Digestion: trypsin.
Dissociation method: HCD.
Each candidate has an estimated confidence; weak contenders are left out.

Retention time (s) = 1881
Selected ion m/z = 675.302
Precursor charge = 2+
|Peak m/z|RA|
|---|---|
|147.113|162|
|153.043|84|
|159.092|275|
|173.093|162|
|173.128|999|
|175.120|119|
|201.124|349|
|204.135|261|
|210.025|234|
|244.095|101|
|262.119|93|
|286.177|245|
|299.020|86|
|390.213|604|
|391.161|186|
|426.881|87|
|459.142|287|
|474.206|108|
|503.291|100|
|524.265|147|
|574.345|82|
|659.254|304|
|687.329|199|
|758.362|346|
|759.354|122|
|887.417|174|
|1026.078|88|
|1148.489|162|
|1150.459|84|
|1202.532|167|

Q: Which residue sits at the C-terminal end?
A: R (arginine).

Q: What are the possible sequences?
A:
1. FGGSNEAYCFVR, 0.99

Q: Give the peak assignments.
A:
175.120 → y1
262.119 → b3
524.265 → y4
687.329 → y5
758.362 → y6
887.417 → y7
1202.532 → y11

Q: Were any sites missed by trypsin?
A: Count: 0.

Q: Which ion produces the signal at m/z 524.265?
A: The ion observed at m/z 524.265 is y4. It represents the last 4 residues (CFVR), charge 1+.